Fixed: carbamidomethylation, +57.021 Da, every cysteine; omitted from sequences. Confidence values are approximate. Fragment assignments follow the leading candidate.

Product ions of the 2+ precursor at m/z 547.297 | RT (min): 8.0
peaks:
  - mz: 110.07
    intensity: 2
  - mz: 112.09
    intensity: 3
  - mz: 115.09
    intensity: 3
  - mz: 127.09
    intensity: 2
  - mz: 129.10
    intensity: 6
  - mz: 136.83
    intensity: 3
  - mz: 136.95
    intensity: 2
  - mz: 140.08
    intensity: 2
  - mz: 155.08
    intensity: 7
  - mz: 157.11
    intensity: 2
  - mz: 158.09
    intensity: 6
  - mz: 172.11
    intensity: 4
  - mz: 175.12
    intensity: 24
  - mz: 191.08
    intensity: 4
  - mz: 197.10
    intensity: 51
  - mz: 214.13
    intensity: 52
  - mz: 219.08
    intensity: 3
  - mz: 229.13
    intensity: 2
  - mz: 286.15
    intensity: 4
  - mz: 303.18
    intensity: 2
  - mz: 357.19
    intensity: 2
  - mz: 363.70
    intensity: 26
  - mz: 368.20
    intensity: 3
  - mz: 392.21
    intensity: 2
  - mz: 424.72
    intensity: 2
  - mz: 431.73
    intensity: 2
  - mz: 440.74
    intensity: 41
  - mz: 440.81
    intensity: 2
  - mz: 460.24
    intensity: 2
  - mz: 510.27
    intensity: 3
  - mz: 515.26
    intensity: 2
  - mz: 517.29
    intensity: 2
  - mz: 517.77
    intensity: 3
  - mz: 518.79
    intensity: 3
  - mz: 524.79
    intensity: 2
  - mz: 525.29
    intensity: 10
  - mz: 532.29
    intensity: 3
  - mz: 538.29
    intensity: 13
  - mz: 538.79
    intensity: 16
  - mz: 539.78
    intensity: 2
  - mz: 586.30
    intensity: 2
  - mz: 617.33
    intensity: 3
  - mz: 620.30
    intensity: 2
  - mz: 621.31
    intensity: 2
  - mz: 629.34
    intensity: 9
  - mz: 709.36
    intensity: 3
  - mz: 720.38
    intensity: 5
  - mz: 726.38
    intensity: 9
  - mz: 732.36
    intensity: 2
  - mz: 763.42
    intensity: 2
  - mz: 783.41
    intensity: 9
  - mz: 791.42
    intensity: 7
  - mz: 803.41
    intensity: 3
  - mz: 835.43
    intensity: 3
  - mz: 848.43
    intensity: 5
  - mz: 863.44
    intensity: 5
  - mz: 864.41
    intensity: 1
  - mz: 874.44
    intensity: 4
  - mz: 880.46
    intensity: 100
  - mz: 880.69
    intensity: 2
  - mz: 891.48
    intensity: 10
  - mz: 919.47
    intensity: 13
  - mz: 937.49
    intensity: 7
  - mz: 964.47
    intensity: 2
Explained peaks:
175.12 → y_1+
303.18 → y_3+
532.29 → y_6+
629.34 → y_7+
726.38 → y_8+
363.70 → y_8++
783.41 → y_9+
392.21 → y_9++
880.46 → y_10+
440.74 → y_10++
518.79 → y_11++
214.13 → b_2+
368.20 → b_4+
720.38 → b_8+
791.42 → b_9+
848.43 → b_10+
424.72 → b_10++
919.47 → b_11+
460.24 → b_11++
157.11 → y_1-H2O+
158.09 → y_1-NH3+
229.13 → y_2-NH3+
286.15 → y_3-NH3+
357.19 → y_4-NH3+
515.26 → y_6-NH3+
709.36 → y_8-NH3+
863.44 → y_10-NH3+
431.73 → y_10-H2O++
510.27 → y_11-NH3++
197.10 → b_2-NH3+
763.42 → a_9+
891.48 → a_11+
538.29 → parent-H2O++
127.09 → int(PG-CO)
155.08 → int(PG)
112.09 → immonium R-NH3
Proposed sequence: GRPGPPGTAGAR [0.99]
PTMs: none | Molecular formula: C45H76N18O14 | Calculated monoisotopic mass: 1092.5788 Da | Protein match: Collagen alpha-1(I) chain (Col1a1, P11087)

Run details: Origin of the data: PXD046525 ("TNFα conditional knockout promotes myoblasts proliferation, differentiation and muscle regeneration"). The origin of the sample is Mus musculus. The enzyme used for digestion was trypsin. The instrument was Orbitrap Exploris 480, and the fragmentation method was HCD.